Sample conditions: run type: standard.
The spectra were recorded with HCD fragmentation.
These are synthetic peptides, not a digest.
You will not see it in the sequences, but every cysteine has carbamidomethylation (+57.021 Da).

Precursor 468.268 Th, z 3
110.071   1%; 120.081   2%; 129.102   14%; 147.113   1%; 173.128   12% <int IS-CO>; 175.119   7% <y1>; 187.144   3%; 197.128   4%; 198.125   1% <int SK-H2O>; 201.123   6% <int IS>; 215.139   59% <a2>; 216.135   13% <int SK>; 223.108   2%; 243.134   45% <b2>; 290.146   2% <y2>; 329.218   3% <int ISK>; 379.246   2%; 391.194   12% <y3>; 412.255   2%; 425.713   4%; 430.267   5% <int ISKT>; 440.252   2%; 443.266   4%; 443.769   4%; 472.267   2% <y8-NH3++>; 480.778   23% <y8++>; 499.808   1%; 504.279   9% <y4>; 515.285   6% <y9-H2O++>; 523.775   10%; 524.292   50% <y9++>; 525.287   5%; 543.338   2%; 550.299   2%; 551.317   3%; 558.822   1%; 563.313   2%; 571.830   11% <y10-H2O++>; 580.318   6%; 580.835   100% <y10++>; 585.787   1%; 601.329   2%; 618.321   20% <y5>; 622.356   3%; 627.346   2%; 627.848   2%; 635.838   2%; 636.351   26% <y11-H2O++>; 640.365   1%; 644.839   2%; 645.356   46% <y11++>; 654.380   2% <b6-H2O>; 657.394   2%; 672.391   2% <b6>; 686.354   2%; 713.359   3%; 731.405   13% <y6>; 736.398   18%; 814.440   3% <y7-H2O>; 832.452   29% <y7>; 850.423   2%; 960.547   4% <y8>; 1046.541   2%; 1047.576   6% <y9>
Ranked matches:
1) LEISKTINLTDR	confident, 99%
Monoisotopic mass: 1401.7827 Da
Intensity explained: 81%
Cleavages seen: 11 of 11
Observed mass: 1401.782 Da